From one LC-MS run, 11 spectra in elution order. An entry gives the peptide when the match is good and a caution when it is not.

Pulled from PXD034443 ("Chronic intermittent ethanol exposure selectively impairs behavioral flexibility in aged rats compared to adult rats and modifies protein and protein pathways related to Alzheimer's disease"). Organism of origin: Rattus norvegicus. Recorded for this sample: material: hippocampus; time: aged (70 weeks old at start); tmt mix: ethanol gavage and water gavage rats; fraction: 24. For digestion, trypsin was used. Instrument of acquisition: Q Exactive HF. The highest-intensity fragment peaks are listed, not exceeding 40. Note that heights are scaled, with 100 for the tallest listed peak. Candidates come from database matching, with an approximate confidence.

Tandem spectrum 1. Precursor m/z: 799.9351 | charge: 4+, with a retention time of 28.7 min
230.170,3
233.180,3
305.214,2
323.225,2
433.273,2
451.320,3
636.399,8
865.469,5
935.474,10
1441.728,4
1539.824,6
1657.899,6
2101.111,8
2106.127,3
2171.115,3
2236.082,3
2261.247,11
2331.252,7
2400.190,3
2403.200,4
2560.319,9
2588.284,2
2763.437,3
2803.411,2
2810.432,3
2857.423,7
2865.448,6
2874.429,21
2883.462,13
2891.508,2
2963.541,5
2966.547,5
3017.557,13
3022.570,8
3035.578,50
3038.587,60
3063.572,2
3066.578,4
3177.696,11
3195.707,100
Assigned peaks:
y1+: 451.320
y3+: 636.399
y5+: 865.469
y10+: 1657.899
b1+: 433.273
b7+: 935.474
b10+: 1539.824
cleaved tag: 305.214
Match: [TMTpro]-QSAGATN[Deamidated]GK[TMTpro]DK[TMTpro]TSGDNDGQK[TMTpro] (confidence 85%)
Precursor error: -0.0 ppm; Intensity explained: 10%; Cleavages seen: 6 of 19; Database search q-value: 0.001; Protein's organism: Rattus norvegicus; Stretches of unproven order: S2-N7, G8-D10, K11-D15, N16-D17, G18-Q19

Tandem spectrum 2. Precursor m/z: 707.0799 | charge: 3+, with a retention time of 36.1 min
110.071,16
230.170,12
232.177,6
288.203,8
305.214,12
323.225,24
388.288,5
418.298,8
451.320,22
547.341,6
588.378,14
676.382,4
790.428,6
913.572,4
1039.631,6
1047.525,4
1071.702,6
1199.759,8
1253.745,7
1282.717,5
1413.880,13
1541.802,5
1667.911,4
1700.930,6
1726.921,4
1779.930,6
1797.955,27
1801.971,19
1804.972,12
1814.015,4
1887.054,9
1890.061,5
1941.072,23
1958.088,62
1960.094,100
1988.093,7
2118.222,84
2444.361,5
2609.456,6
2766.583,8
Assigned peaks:
y1+: 451.320
y4+: 1071.702
y6+: 1199.759
y10+: 1700.930
b1+: 418.298
b2+: 547.341
b3+: 676.382
b4+: 790.428
b7+: 1047.525
b10+: 1667.911
prec+: 2118.222
cleaved tag: 305.214
Match: [TMTpro]-LEENEGASTK[TMTpro]K[TMTpro] as its M+1 isotope (confidence 90%)
Intensity explained: 29%; Cleavages seen: 7 of 10; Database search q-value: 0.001; Protein's organism: Rattus norvegicus; Stretches of unproven order: G6-A7, S8-K10

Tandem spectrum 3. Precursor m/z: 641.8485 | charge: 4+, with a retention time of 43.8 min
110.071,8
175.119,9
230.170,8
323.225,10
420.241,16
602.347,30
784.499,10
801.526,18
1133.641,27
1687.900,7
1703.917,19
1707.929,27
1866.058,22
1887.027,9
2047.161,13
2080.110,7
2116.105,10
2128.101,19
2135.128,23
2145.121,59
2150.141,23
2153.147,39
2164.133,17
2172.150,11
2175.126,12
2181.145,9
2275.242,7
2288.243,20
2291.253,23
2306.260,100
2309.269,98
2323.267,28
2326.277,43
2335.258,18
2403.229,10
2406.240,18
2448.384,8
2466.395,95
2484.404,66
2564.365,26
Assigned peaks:
y1+: 175.119
y4+: 801.526
y7+: 1133.641
y13+: 2145.121
b1+: 420.241
y4-NH3+: 784.499
y13-H3PO4+: 2047.161
y13-NH3+: 2128.101
b3-H3PO4+: 602.347
prec+: 2564.365
Match: [TMTpro]-DIS[Phospho]PSK[TMTpro]DNMSPPK[TMTpro]R (confidence 80%)

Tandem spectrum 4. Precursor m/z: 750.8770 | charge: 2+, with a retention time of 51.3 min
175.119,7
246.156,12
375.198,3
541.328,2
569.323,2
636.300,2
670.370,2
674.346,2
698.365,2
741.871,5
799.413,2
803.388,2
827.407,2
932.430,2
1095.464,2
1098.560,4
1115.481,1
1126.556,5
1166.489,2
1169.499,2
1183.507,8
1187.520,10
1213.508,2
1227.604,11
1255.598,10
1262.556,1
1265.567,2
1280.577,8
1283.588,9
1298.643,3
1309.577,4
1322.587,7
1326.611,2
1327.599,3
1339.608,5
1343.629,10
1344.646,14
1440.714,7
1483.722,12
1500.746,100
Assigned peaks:
y1+: 175.119
y2+: 246.156
y3+: 375.198
y6+: 674.346
y7+: 803.388
y8+: 932.430
b2+: 569.323
b3+: 698.365
b4+: 827.407
b7+: 1126.556
b8+: 1255.598
a2+: 541.328
a3+: 670.370
a4+: 799.413
a7+: 1098.560
a8+: 1227.604
prec-H2O++: 741.871
prec+: 1500.746
Match: [TMTpro]-IEEELGEEAR, carrying a sodium ion in place of a proton (+21.982 Da) at an undetermined site (confidence 90%)
Protein's organism: Rattus norvegicus

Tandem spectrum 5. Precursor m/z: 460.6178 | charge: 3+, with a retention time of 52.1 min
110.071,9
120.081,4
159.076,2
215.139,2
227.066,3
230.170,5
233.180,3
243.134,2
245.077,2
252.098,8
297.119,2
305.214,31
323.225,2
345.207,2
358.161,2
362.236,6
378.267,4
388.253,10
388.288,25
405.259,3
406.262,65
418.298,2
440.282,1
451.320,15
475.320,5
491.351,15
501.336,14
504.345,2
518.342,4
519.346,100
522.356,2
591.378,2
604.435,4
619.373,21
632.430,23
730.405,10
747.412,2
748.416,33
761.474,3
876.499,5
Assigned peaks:
y1+: 451.320
y2+: 522.356
y3+: 619.373
y4+: 748.416
b1+: 406.262
b2+: 519.346
b3+: 632.430
b4+: 761.474
y2-H2O+: 504.345
y4-H2O+: 730.405
b2-H2O+: 501.336
a1+: 378.267
a2+: 491.351
a3+: 604.435
int. IE-CO: 215.139
int. ED[Dehydrated]: 227.066
int. IE: 243.134
cleaved tag: 305.214
Match: [TMTpro]-TIIED[Dehydrated]AK[TMTpro] (confidence 80%)

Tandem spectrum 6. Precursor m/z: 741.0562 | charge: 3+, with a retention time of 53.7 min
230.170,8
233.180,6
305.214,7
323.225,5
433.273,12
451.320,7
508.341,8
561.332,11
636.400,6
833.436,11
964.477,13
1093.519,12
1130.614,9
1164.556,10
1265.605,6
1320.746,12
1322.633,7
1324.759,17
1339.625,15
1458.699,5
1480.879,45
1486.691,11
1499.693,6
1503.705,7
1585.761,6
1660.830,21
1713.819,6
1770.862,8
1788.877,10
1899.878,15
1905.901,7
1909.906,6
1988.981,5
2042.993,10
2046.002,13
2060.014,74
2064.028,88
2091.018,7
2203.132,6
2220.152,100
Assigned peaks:
y1+: 451.320
y2+: 508.341
y3+: 636.400
y7+: 1130.614
y12+: 1660.830
y13+: 1788.877
b1+: 433.273
b2+: 561.332
b9+: 1339.625
b10+: 1486.691
b11+: 1585.761
b12+: 1713.819
a10+: 1458.699
cleaved tag: 305.214
Match: [TMTpro]-QQPTC[Carbamidomethyl]ATPEFVQGK[TMTpro] with a sodium ion in place of a proton (+21.982 Da) (unlocalised) (confidence 90%)
Protein's organism: Rattus norvegicus

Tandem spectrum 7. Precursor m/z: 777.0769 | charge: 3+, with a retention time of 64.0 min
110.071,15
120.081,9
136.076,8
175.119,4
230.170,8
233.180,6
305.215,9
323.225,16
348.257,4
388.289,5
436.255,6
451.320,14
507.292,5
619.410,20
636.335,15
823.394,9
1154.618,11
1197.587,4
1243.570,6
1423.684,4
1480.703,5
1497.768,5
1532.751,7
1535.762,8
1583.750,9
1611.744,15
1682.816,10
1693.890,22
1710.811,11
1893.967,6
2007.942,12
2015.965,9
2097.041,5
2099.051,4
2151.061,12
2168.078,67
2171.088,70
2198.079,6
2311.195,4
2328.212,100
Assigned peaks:
y1+: 451.320
y3+: 619.410
y8+: 1154.618
y12+: 1497.768
y14+: 1693.890
y16+: 1893.967
b1+: 436.255
b2+: 507.292
b3+: 636.335
b11+: 1423.684
b12+: 1480.703
b13+: 1611.744
b14+: 1710.811
a13+: 1583.750
a14+: 1682.816
cleaved tag: 305.215
Match: [TMTpro]-MAEPVSAGQPEGMVPAK[TMTpro], carrying a sodium ion in place of a proton (+21.982 Da) at an undetermined site (confidence 90%)
Protein's organism: Rattus norvegicus

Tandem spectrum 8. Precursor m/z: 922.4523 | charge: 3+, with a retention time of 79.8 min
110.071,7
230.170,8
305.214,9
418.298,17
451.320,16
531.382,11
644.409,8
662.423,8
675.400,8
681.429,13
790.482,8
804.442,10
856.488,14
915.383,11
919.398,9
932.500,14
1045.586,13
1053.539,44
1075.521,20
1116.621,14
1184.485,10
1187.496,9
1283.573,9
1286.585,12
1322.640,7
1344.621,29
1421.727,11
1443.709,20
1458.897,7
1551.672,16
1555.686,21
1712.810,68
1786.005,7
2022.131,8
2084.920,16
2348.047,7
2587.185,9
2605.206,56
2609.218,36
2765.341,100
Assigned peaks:
y1+: 451.320
y3+: 681.429
y6+: 1053.539
y9+: 1322.640
y18+: 2348.047
b1+: 418.298
b2+: 531.382
b3+: 662.423
b4+: 790.482
b10+: 1443.709
b13+: 1712.810
b16+: 2084.920
b3-H2O+: 644.409
prec+: 2765.341
cleaved tag: 305.214
Match: [TMTpro]-LLMQAEQTSDGPDPC[Carbamidomethyl]DMVK[TMTpro] + a sodium ion in place of a proton (+21.982 Da) (site open) (confidence 40%)

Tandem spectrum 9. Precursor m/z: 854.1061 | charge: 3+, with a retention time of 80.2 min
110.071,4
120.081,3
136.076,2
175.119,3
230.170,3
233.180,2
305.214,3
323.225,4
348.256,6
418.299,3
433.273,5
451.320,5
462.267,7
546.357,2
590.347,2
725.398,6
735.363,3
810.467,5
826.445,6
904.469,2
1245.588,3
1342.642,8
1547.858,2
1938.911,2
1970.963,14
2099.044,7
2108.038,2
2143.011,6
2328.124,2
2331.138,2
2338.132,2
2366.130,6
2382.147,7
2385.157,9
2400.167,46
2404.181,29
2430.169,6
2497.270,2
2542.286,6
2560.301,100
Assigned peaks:
y1+: 175.119
y4+: 462.267
y7+: 735.363
y19+: 1970.963
y21+: 2143.011
b1+: 418.299
b3+: 590.347
b18+: 2099.044
b7-H2O+: 904.469
prec+: 2560.301
cleaved tag: 305.214
Match: [TMTpro]-LGDSSSAPLLLTQSEGTDLSSR with a sodium ion in place of a proton (+21.982 Da) (unlocalised) (confidence 40%)

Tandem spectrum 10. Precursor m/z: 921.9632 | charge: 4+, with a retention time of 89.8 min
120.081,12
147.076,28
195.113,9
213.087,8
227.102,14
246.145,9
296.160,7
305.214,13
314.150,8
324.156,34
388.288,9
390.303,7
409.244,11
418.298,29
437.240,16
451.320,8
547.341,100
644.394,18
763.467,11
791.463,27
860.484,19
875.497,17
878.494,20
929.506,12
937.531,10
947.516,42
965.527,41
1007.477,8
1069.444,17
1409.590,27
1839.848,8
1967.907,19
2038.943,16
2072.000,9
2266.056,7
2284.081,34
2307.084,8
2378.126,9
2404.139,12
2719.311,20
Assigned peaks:
y1+: 147.076
y2+: 246.145
y11+: 1069.444
y14+: 1409.590
y17+: 2072.000
y19+: 2284.081
b1+: 418.298
b2+: 547.341
b3+: 644.394
b4+: 791.463
b5+: 878.494
b6+: 965.527
y19-H2O+: 2266.056
b5-H2O+: 860.484
b6-H2O+: 947.516
a1+: 390.303
a4+: 763.467
a6+: 937.531
int. PP: 195.113
int. PD: 213.087
int. EP: 227.102
int. PPE: 324.156
int. PPEL: 437.240
int. PDVMK[TMTpro]: 875.497
imm(F): 120.081
cleaved tag: 305.214
Match: [TMTpro]-IEPFSSPPELPDVMK[TMTpro]PQDSGGSANEQAVQ, carrying a sodium ion in place of a proton (+21.982 Da) at an undetermined site (confidence 40%)

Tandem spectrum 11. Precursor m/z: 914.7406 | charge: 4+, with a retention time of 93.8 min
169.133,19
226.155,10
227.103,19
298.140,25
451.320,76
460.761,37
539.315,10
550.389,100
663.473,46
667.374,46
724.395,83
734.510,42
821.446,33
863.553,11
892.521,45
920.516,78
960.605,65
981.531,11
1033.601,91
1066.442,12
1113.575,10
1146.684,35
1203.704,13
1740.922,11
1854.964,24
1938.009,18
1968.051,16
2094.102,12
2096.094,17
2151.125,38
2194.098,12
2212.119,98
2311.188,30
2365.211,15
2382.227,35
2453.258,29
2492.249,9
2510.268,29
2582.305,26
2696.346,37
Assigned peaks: no assignments
Match: no confident match